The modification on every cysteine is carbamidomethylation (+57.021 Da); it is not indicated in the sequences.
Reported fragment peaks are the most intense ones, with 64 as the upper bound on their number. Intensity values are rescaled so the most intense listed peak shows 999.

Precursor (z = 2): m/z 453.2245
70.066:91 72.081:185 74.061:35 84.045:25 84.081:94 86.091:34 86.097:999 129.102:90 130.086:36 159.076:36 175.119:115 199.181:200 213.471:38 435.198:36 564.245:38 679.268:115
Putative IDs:
1. LLDEMER (prob. 99%)
Chemical formula: C37H64N10O14S
Calculated monoisotopic mass: 904.4324 Da
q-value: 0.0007
Observed mass: 904.434 Da
Order not fixed by the main ion series: M5-E6
Matched peaks:
| m/z | ion |
|---|---|
| 86.097 | immonium L/I |
| 199.181 | a2 |
| 679.268 | y5 |
| 175.119 | y1 |
| 564.245 | y4 |
| 435.198 | y3 |
| 84.045 | immonium E-H2O |

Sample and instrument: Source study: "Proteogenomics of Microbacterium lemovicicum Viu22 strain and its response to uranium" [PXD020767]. Sample organism: Microbacterium sp. LEw-1055. Recorded for this sample: strain: Viu22. Protein digestion was performed with trypsin. Instrument of acquisition: Q Exactive HF.